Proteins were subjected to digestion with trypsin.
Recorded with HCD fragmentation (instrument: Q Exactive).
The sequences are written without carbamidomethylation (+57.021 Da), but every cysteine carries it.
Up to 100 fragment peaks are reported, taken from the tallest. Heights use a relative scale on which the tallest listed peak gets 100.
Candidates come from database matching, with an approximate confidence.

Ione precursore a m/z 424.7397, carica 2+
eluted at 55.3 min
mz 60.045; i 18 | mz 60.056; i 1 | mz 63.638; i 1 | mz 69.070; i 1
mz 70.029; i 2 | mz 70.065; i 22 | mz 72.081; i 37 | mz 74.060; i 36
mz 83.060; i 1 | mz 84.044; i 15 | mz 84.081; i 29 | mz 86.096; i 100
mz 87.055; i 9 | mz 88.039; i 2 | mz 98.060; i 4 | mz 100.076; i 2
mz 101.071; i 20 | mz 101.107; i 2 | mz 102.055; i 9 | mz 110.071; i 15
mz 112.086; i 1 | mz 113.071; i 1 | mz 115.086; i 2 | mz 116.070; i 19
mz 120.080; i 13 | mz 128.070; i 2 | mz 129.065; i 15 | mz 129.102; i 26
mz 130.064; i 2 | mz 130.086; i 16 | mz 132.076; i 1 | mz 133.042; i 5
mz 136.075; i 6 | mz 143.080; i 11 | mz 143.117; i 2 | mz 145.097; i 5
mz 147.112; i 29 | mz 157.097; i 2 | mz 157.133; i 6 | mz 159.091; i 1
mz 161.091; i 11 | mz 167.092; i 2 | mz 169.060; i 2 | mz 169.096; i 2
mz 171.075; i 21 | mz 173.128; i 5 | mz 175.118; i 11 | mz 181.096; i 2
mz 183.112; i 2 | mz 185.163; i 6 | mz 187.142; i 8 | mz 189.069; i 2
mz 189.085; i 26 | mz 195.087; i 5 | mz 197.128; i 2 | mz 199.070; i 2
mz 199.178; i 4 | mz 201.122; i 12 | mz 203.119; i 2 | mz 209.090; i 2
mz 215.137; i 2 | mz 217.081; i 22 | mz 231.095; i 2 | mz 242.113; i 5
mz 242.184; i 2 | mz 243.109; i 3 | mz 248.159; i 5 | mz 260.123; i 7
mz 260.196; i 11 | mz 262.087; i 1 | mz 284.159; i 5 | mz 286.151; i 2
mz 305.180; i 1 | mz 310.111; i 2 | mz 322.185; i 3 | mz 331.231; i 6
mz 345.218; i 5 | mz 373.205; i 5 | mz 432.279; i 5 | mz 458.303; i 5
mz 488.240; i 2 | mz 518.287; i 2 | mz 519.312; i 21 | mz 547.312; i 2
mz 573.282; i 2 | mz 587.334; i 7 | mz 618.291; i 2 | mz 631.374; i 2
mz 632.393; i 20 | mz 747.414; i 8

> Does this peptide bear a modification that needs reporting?
Nope.

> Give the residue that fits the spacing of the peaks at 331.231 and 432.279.
The residue matching the gap of 101.048 is threonine (T), residue mass 101.048.

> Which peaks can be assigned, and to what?
147.11 y1
260.20 y2
331.23 y3
432.28 y4
519.31 y5
632.39 y6
747.41 y7
217.08 b2
129.10 y1-H2O
130.09 y1-NH3
242.18 y2-H2O
199.07 b2-H2O
74.06 a1
189.09 a2
242.11 int STA-H2O
260.12 int STA
373.21 int ISTA
60.05 Imm-S
84.08 Imm-K-NH3
86.10 Imm-L/I
88.04 Imm-D
101.11 Imm-K

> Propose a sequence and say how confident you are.
1. TDISTALK (98%)

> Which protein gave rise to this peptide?
Neurofilament medium polypeptide (Nefm, P08553), residues 262 to 269; number of other genes with the same peptide: 1.